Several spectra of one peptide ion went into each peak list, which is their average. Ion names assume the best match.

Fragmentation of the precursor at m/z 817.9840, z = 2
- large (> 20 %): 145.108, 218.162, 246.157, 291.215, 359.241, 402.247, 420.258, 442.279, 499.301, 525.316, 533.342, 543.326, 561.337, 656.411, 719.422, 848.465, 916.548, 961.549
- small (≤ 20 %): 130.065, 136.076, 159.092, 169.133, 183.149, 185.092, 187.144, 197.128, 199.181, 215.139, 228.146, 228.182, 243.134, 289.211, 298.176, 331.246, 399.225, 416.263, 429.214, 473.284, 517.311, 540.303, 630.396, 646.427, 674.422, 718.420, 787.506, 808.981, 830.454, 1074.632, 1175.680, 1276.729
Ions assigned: 291.215 = y1+ +K[+144.1021], 420.258 = y2+ +E, 533.342 = y3+ +L, 719.422 = y4+ +W, 848.465 = y5+ +E, 961.549 = y6+ +L, 1074.632 = y7+ +I, 1175.680 = y8+ +T, 1276.729 = y9+ +T, 246.157 = b1+ +[+144.1021]-T, 359.241 = b2+ +I, 561.337 = b4+ +TT, 674.422 = b5+ +I, 787.506 = b6+ +L, 916.548 = b7+ +E, 402.247 = y2-H2O+, 830.454 = y5-H2O+, 442.279 = b3-H2O+, 543.326 = b4-H2O+, 656.411 = b5-H2O+, 218.162 = a1+, 331.246 = a2+, 646.427 = a5+, 808.981 = precursor-H2O++, 187.144 = internal IT-CO, 197.128 = internal IT-H2O, 215.139 = internal IT, 243.134 = internal LE, 429.214 = internal LEW, 159.092 = W immonium, 145.108 = intact tag
Assignment: [+144.1021]-TITTILEWLEK[+144.1021]
Confidence: very strong, 99%
Mods: an iTRAQ 4-plex tag on the N-terminus and an iTRAQ 4-plex tag on K11 | Formula: C71[13C]6H127N15[15N]2O21 | Explained intensity: 83%

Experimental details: The sample was prepared from Plasmodium falciparum. Fragmentation = HCD.